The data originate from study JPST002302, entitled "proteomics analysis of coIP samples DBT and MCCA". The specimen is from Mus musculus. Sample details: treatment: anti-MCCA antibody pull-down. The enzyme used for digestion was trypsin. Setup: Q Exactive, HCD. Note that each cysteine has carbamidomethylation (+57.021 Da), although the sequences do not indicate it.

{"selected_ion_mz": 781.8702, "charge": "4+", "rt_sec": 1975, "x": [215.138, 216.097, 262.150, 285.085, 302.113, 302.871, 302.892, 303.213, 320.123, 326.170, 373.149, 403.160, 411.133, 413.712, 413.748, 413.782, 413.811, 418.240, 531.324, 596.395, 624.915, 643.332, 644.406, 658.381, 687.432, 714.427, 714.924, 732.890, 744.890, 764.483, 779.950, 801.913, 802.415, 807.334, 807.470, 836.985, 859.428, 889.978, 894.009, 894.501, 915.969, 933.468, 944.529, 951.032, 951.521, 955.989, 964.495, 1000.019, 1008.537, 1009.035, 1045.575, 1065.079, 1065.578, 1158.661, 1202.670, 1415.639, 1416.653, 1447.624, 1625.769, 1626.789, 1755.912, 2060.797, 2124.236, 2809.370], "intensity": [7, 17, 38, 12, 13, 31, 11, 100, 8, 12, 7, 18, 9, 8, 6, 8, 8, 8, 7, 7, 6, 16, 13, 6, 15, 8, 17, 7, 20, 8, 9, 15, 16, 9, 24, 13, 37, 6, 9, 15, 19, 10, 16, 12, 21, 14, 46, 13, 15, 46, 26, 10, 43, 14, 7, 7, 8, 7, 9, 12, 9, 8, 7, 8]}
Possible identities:
#1 AESCYLTWDAPLDNGGSEITHYIIDKR [almost certain]
Chemical formula: C137H206N36O46S
Precursor error: -2.9 ppm
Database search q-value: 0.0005
Protein match: Titin (Ttn, A2ASS6)
Location: 17300-17326
Protein's organism: Mus musculus
Observed mass: 3123.452 Da
Fragment annotation:
303.213: y2
964.495: y17 2+
859.428: y15 2+
1045.575: y8
807.470: y6
744.890: y13 2+
915.969: y16 2+
403.160: TWD internal
944.529: y7
802.415: y14 2+ isotope
643.332: y17 3+
801.913: y14 2+
955.989: y17-NH3 2+
1158.661: y9
1000.019: y18 2+
644.406: y5
326.170: PLD internal
411.133: SCY internal
807.334: b7-H2O
418.240: y3
531.324: y4
373.149: WDA internal